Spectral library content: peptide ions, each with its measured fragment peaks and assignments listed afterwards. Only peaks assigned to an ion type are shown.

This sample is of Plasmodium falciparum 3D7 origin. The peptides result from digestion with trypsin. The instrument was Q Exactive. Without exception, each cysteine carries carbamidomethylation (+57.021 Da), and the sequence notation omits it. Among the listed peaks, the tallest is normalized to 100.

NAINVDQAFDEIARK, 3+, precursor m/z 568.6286
120.078: 16 = F immonium
129.103: 26 = y1-H2O
147.113: 8 = y1
158.093: 65 = a2
185.129: 6 = internal-AI
186.088: 54 = b2
186.124: 39 = internal-NV-CO
214.119: 17 = internal-NV
228.134: 37 = internal-IN
244.093: 19 = internal-DQ
299.171: 28 = b3
315.129: 5 = internal-DQA
327.204: 5 = internal-INV
374.252: 6 = y3
475.262: 10 = y8^2+
487.338: 8 = y4
530.777: 19 = y9-NH3^2+
616.382: 41 = y5
731.404: 41 = y6
878.472: 38 = y7
949.504: 63 = y8
1060.548: 10 = y9-NH3
1077.565: 16 = y9
1174.587: 7 = y10-H2O
1192.597: 100 = y10
1291.666: 22 = y11
1405.712: 82 = y12
1518.786: 47 = y13
Probability correct: 99%

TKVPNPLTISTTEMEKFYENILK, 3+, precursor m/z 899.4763
129.103: 26 = y1-H2O
130.086: 2 = y1-NH3
147.113: 3 = y1
183.149: 7 = internal-PL-CO
184.108: 1 = internal-PN-CO
187.144: 1 = y3^2+
211.145: 2 = internal-PL
212.103: 16 = internal-PN
212.138: 6 = b2-H2O
230.150: 49 = b2
260.196: 6 = y2
301.224: 1 = a3
309.156: 2 = internal-PNP
311.207: 17 = b3-H2O
312.192: 4 = b3-NH3
329.219: 66 = b3
373.279: 1 = y3
405.214: 2 = internal-EKF
422.239: 7 = internal-PNPL
487.326: 6 = y4
523.289: 6 = b5-NH3
527.799: 1 = y8^2+
616.366: 2 = y5
618.361: 5 = b12-H2O^2+
636.376: 1 = internal-PNPLTI
779.430: 4 = y6
866.923: 2 = y14^2+
926.494: 11 = y7
1054.581: 2 = y8
1079.061: 1 = y18^2+
1176.098: 4 = y20-NH3^2+
1183.640: 2 = y9
1184.610: 10 = y20^2+
1314.679: 2 = y10
1443.727: 2 = y11
1732.825: 12 = y14
1946.990: 13 = y16
2157.118: 70 = y18
2368.213: 100 = y20
2467.273: 24 = y21
Probability correct: 99%

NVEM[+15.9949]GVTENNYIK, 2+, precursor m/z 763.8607
129.102: 17 = y1-H2O
130.087: 3 = y1-NH3
136.076: 3 = Y immonium
147.113: 5 = y1
186.124: 54 = a2
197.092: 3 = b2-NH3
214.119: 32 = b2
259.076: 8 = internal-EM[+15.9949]-H2O
260.198: 5 = y2
277.086: 7 = internal-EM[+15.9949]
304.132: 4 = internal-M[+15.9949]GV
343.161: 15 = b3
651.347: 18 = y5
780.393: 9 = y6
881.436: 100 = y7
980.503: 6 = y8
1037.529: 79 = y9
1313.602: 8 = y11
Probability correct: 99%

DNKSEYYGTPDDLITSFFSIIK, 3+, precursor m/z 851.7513
129.102: 7 = y1-H2O
130.086: 4 = y1-NH3
136.076: 13 = Y immonium
147.113: 6 = y1
201.123: 3 = internal-SI
213.087: 8 = internal-PD
235.108: 3 = internal-SF
260.197: 9 = y2
328.114: 44 = internal-PDD
330.181: 3 = a3
358.172: 3 = b3
364.166: 3 = internal-SFF-H2O
373.281: 4 = y3
380.145: 4 = internal-SEY
382.176: 3 = internal-SFF
429.161: 2 = internal-TPDD
441.198: 20 = internal-PDDL
460.313: 13 = y4
554.284: 7 = internal-PDDLI
556.232: 3 = b5-H2O
574.246: 5 = b5
607.381: 13 = y5
719.298: 2 = b6-H2O
737.310: 8 = b6
754.449: 18 = y6
841.479: 34 = y7
883.351: 3 = b7-NH3
900.370: 8 = b7
942.526: 100 = y8
957.393: 4 = b8
1040.434: 13 = b9-H2O
1055.614: 37 = y9
1058.440: 13 = b9
1168.701: 5 = y10
1283.726: 4 = y11
1480.610: 8 = b13-H2O
1495.802: 19 = y13
Probability correct: 99%

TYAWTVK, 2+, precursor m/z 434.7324
129.102: 8 = y1-H2O
130.086: 4 = y1-NH3
136.076: 18 = Y immonium
147.113: 8 = y1
159.092: 3 = W immonium
173.129: 1 = internal-TV-CO
201.124: 2 = internal-TV
228.171: 2 = y2-H2O
237.123: 100 = a2
246.182: 10 = y2
258.124: 7 = internal-AW
265.118: 9 = b2
336.157: 1 = b3
341.160: 10 = internal-AWT-H2O
347.231: 13 = y3
359.172: 9 = internal-AWT
533.309: 13 = y4
586.336: 5 = y5-H2O
604.345: 72 = y5
767.400: 9 = y6
Probability correct: 99%